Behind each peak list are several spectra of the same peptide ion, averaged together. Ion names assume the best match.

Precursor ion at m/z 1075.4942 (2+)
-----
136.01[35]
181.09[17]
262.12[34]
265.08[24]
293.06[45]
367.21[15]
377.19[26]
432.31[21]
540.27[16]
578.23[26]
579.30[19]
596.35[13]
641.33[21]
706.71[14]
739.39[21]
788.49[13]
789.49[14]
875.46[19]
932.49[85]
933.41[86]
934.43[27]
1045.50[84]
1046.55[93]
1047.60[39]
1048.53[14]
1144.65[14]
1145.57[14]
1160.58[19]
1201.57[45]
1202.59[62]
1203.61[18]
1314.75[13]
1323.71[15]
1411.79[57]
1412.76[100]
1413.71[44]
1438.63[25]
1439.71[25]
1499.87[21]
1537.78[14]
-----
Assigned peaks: y3 +TEK 377.19, y4 +Y 540.27, y5 +T 641.33, y6 +F 788.49, y7 +S 875.46, y8 +G 932.49, y9 +I 1045.50, y10 +V 1144.65, y11 +G 1201.57, y12 +L 1314.75, y13 +P 1411.79, y13++ 706.71, b2 +YE 293.06, b6 739.39, a2 265.08
What it could be:
1. YEEDN(deam)SPLGVIGSFTYTEK	firm
Modifications: deamidation on N5; Monoisotopic mass: 2148.9739 Da; Explained intensity: 38%; Bonds covered: 12 of 18

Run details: The sample was taken from Escherichia coli. For these spectra the fragmentation method was HCD. MS2 resolution: low (0.5 m/z tolerance).